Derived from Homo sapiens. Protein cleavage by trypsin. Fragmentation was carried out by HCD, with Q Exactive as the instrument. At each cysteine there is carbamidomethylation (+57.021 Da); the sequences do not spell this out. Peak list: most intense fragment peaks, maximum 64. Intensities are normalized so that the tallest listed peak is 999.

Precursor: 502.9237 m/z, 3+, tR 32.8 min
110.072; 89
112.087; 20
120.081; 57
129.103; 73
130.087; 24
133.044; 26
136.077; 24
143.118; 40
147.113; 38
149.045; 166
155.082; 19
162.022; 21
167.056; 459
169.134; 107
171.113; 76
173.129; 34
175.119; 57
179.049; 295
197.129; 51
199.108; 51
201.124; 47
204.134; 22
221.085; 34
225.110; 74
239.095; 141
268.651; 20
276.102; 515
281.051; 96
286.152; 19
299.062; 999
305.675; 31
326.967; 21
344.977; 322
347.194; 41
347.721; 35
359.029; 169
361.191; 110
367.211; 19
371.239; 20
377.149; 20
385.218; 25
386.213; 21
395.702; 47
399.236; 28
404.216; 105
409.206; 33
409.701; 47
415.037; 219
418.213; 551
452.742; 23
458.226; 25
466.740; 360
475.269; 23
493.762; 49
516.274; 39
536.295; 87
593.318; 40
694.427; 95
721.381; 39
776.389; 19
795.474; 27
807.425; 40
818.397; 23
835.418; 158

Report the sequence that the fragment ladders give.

Neutral precursor mass: 1505.749 Da, from m/z 502.9237 at charge 3+.

Take water plus a proton (19.018) as the start and read the y series from the C-terminus:
y1 179.049: +160.031 = C(+57.02)
y2 276.102: +97.053 = P
y3 377.149: +101.047 = T
The gap from the last y ion to the whole peptide (MH+) is 1129.61, which corresponds to an unresolved gap

We read the b series from the N-terminus, starting from a proton (1.007):
b2 286.152: +285.145 = perhaps E + R, or V + W (order unknown)
b3 399.236: +113.084 = L/I
b4 536.295: +137.059 = H
b5 593.318: +57.023 = G
b6 721.381: +128.063 = Q
b7 835.418: +114.037 = N

From b 835.418, y 377.149 and the neutral mass: 295.20 = an unresolved gap

Combined: [285.145 Da]LHGQN[295.20 Da]TPC. These steps give only the mass of each gap. L = Leu or Ile.

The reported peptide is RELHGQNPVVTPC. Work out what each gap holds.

The gap of 285.145 is RE, calculated 285.144.
The gap of 295.20 is PVV, calculated 295.190.
The peptide's calculated mass is 1505.741 Da.

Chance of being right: 99%
Peak identities: {"imm. H": 110.072, "imm. R-NH3": 112.087, "imm. C(cam)": 133.044, "y1": 179.049, "b4++": 268.651, "y2": 276.102, "b2": 286.152, "b6++": 361.191, "a3": 371.239, "y3": 377.149, "b3": 399.236, "b7-H2O++": 409.206, "b7-NH3++": 409.701, "b7++": 418.213, "b8-NH3++": 458.226, "b8++": 466.740, "b9++": 516.274, "b4": 536.295, "b5": 593.318, "b6": 721.381, "a7": 807.425, "b7-NH3": 818.397, "b7": 835.418}